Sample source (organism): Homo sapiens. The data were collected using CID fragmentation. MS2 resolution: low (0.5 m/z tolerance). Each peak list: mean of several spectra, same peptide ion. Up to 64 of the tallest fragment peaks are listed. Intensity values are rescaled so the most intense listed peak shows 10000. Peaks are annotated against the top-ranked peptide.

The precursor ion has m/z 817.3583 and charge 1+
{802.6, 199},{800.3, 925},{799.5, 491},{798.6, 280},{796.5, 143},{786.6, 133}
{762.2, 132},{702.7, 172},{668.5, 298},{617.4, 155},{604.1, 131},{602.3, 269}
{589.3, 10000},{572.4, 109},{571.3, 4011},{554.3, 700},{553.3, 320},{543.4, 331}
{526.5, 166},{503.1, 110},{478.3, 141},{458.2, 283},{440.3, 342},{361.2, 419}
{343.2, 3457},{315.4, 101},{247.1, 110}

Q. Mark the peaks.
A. 361.2 is y3 +NPM, 589.3 is y5 +PM, 571.3 is b5, 343.2 is y3-18, 553.3 is b5-18, 800.3 is prec-17, 572.4 is b5 iso1

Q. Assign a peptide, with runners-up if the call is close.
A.
  DIPMNPM	99%